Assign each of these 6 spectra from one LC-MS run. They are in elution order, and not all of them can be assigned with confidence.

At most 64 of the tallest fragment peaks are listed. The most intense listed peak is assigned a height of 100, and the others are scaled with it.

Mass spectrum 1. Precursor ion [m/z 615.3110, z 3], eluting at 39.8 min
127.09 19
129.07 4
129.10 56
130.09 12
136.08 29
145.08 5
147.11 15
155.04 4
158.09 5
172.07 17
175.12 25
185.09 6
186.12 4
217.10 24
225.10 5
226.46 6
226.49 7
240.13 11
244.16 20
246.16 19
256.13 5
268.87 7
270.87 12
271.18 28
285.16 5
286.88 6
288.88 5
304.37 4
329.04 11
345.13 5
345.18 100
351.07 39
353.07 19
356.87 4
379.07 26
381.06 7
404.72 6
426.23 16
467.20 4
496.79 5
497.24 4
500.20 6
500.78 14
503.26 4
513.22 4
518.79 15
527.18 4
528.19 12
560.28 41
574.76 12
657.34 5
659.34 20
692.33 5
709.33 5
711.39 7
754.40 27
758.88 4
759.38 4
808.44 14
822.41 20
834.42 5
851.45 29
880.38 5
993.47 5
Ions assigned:
175.12: y1
657.34: y5
754.40: y6
851.45: y7
426.23: y7++
172.07: b2
285.16: b3
880.38: b8
993.47: b9
497.24: b9++
158.09: y1-NH3
834.42: y7-NH3
155.04: b2-NH3
Call: GNIETNHNLPPSHK(+43.01)SR
P(correct): 40%
Also possible: none

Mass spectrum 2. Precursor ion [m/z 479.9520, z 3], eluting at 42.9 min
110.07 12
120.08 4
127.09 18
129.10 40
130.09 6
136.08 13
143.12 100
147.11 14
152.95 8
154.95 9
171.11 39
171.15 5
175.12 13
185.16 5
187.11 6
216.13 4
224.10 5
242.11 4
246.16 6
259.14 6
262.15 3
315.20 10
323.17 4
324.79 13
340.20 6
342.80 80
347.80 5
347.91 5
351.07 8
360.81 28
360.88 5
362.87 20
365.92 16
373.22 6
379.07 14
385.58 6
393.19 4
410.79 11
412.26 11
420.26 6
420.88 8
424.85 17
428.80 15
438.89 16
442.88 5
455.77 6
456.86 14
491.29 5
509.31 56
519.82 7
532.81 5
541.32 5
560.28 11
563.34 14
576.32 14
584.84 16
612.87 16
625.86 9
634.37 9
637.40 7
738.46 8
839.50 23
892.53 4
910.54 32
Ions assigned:
147.11: y1
315.20: y3
412.26: y4
509.31: y5
637.40: y6
738.46: y7
839.50: y8
420.26: y8++
910.54: y9
455.77: y9++
541.32: y10++
584.84: y11++
634.37: y12++
171.11: b2
129.10: y1-H2O
130.09: y1-NH3
892.53: y9-H2O
532.81: y10-NH3++
576.32: y11-NH3++
625.86: y12-NH3++
143.12: a2
187.11: internal VS
259.14: internal SK(+43.01)
Call: AVVSK(+43.01)ATTKPPPAK
P(correct): 90%
Also possible: none
Mass error: -0.7 ppm
Intensity explained: 48%
Cleavages seen: 11 of 13
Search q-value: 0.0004
Taxon: Homo sapiens

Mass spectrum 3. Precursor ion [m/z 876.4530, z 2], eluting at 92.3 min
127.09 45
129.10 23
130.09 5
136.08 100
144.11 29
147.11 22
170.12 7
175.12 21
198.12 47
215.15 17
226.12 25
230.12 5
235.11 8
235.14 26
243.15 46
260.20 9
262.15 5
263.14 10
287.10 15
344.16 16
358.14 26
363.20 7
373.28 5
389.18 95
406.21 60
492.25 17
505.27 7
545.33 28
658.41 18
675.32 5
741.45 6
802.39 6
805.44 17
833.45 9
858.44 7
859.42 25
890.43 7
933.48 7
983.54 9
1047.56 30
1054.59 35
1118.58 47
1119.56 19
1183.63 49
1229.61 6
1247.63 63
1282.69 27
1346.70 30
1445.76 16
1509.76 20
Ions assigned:
147.11: y1
260.20: y2
373.28: y3
545.33: y5
658.41: y6
805.44: y7
1047.56: y9
1118.58: y10
1247.63: y11
1346.70: y12
1509.76: y13
243.15: b2
406.21: b3
505.27: b4
129.10: y1-H2O
130.09: y1-NH3
741.45: y7-CH4SO
983.54: y9-CH4SO
1054.59: y10-CH4SO
1183.63: y11-CH4SO
1229.61: y11-H2O
1282.69: y12-CH4SO
1445.76: y13-CH4SO
226.12: b2-NH3
389.18: b3-NH3
144.11: a1
215.15: a2
235.11: internal AY
235.14: internal YV-CO
263.14: internal YV
136.08: Y immonium
Call: K(+43.01)AYVEANQM(+15.99)LGDLIK
P(correct): 90%
Also possible: none
Mass error: -0.5 ppm
Intensity explained: 75%
Cleavages seen: 11 of 14
Taxon: Homo sapiens

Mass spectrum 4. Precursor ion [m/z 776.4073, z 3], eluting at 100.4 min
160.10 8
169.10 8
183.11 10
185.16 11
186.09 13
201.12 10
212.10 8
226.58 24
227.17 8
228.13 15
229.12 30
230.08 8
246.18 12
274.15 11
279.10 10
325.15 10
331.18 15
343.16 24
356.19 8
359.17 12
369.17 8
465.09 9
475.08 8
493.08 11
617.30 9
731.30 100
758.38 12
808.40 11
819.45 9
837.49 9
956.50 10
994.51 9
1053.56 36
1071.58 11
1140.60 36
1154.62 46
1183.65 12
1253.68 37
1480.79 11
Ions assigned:
246.18: y2
819.45: y7
956.50: y8
1053.56: y9
1140.60: y10
1253.68: y11
1480.79: y14
229.12: b2
343.16: b3
325.15: b3-H2O
201.12: a2
228.13: internal GAV
Call: LDNASAFQGAVISPHYD(-18.01)SLLVK
P(correct): 25%
Also possible: LDNASAFQGAVISPHYDS(-18.01)LLVK (10%)
The site of the modification is ambiguous.

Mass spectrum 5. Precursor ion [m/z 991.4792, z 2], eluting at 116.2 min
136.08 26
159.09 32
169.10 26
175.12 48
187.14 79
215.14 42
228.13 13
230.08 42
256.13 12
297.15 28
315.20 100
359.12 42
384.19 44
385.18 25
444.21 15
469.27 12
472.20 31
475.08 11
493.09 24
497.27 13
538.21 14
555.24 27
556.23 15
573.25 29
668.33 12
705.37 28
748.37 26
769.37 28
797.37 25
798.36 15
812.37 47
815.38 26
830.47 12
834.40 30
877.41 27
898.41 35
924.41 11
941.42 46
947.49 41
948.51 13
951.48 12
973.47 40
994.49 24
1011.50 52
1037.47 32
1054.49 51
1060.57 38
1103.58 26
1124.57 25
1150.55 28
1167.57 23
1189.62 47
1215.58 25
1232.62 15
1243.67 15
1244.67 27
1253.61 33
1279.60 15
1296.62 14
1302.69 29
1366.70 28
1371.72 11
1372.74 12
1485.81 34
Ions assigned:
175.12: y1
812.37: y6
941.42: y7
1054.49: y8
1167.57: y9
1296.62: y10
705.37: y11++
215.14: b2
444.21: b4
573.25: b5
815.38: b7
748.37: y6-CH4SO
877.41: y7-CH4SO
1037.47: y8-NH3
1103.58: y9-CH4SO
1150.55: y9-NH3
1232.62: y10-CH4SO
1279.60: y10-NH3
555.24: b5-H2O
556.23: b5-NH3
668.33: b6-H2O
797.37: b7-H2O
798.36: b7-NH3
187.14: a2
359.12: internal NDE
472.20: internal LNDE
Call: TLNDELEIIEGM(+15.99)K(+43.01)FDR
P(correct): 55%
Also possible: none

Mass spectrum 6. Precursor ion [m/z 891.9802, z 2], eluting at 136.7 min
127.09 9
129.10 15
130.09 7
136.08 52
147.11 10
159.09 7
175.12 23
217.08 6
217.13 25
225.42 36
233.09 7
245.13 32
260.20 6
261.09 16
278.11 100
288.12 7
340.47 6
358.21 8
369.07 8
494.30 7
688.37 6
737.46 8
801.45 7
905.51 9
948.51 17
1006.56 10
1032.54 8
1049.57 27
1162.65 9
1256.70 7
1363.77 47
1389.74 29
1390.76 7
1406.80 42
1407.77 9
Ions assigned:
175.12: y1
688.37: y5
801.45: y6
948.51: y7
1049.57: y8
1162.65: y9
278.11: b2
1032.54: y8-NH3
1389.74: y11-NH3
261.09: b2-NH3
217.13: internal PF-CO
245.13: internal PF
358.21: internal PFL
136.08: Y immonium
Call: YNVPFLTFINK(+43.01)LDR
P(correct): 85%
Also possible: none
Mass error: -0.3 ppm
Intensity explained: 57%
Cleavages seen: 7 of 13
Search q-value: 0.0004
Taxon: Homo sapiens

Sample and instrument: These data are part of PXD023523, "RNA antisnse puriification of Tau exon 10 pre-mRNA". Sample from Homo sapiens. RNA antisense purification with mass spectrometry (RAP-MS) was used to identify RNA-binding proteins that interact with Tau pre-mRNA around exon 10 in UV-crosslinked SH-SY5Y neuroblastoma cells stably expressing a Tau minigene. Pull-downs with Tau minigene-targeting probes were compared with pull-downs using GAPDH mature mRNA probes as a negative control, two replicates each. Recorded for this sample: strain: SH-SY5Y; material: cells; genotype: stably expressing Tau minigene; treatment: Tau minigene pre-mRNA probe pull-down; extract: RNA antisense purification after UV crosslinking. Protease for the digest: trypsin. Recorded with HCD fragmentation (instrument: Q Exactive HF).